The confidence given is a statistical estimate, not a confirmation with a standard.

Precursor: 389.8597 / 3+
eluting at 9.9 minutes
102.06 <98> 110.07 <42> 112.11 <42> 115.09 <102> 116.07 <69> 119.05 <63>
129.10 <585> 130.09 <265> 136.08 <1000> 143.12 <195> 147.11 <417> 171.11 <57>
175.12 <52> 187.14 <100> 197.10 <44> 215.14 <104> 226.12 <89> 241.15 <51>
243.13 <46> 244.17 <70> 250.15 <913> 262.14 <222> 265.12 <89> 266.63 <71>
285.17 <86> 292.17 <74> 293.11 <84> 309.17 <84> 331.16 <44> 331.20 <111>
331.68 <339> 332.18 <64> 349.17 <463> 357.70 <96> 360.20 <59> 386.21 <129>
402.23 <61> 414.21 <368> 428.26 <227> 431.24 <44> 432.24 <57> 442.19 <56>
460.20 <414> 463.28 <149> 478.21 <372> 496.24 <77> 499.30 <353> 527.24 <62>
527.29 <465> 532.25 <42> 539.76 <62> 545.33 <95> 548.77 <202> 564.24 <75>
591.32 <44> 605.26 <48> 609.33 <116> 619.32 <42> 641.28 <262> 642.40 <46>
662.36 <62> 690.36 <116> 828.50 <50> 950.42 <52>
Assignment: AGREIYESDK, probability 0.99
Mods: none | Explained intensity: 60% | Protein match: Titin (TTN, Q8WZ42) | Location: 4419-4428 | Taxon: Homo sapiens | Measured neutral mass: 1166.557 Da | Residues whose order the peaks leave open: G2-R3
Peak annotations: 136.08 immonium Y | 129.10 y1-H2O | 527.29 b5 | 349.17 y3 | 147.11 y1 | 460.20 y4-H2O | 478.21 y4 | 414.21 b4 | 499.30 a5 | 130.09 y1-NH3 | 641.28 y5 | 262.14 y2 | 548.77 y9 2+ | 386.21 a4 | 690.36 b6 | 215.14 EI-CO internal | 102.06 immonium E | 265.12 YE-CO internal | 285.17 b3 | 293.11 YE internal | 662.36 a6 | 539.76 y9-H2O 2+ | 243.13 EI internal | 331.16 y3-H2O

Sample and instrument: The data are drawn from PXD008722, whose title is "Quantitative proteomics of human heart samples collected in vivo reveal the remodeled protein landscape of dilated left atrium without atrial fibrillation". Source organism: Homo sapiens. Experimental condition: material: right atrium biopsy; clinical group: mitral valve regurgitation; fraction: 7. Enzymatic digestion was performed using trypsin. Instrument: Q Exactive (fragmentation by HCD).